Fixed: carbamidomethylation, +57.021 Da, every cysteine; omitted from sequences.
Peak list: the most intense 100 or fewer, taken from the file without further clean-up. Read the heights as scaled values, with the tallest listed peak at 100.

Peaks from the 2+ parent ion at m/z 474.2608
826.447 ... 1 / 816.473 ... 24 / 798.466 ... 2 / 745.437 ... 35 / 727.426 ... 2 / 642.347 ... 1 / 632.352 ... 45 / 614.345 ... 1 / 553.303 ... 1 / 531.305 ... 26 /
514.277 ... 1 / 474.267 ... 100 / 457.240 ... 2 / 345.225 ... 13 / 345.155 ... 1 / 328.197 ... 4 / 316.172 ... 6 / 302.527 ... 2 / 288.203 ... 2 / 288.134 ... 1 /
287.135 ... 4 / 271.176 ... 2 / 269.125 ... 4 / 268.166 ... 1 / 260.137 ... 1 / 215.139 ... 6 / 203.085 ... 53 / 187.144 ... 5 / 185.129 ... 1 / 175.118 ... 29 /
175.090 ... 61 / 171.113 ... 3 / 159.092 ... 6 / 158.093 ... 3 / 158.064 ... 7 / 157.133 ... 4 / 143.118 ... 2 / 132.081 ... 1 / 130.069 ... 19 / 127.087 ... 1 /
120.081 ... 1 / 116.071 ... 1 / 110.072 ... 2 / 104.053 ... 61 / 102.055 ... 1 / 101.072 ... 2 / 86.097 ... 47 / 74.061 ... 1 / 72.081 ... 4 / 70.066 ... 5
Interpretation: MALTWGIR (near certain)
Modifications: none | Calculated mass: 946.5059 Da | Explained intensity: 74% | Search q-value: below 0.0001 | Order not fixed by the main ion series: none
Marked peaks: T immonium at 74.061; L/I immonium at 86.097; M immonium at 104.053; internal GI-CO at 143.118; internal AL-CO at 157.133; y1-NH3 at 158.093; W immonium at 159.092; internal GI at 171.113; a2 at 175.090; y1 at 175.118; internal AL at 185.129; internal LT-CO at 187.144; b2 at 203.085; internal LT at 215.139; internal TW-CO at 260.137; y2-NH3 at 271.176; internal TW at 288.134; y2 at 288.203; b3 at 316.172; y3-NH3 at 328.197; internal TWG at 345.155; y3 at 345.225; y4-NH3 at 514.277; y4 at 531.305; y5-H2O at 614.345; y5 at 632.352; y6-H2O at 727.426; y6 at 745.437; y7-H2O at 798.466; y7 at 816.473

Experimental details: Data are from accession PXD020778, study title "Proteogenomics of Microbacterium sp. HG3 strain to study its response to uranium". Source species: Microbacterium sp. The study examines the proteome of Microbacterium sp. HG3 exposed to 10 µM uranyl nitrate compared with unexposed control cultures. Samples were taken 30 min, 4 h and 24 h after exposure, and spectra were searched against a protein database derived from the strain's complete genome. Sample conditions: strain: HG3. The proteins underwent trypsin digestion. The measurements were made on Q Exactive HF.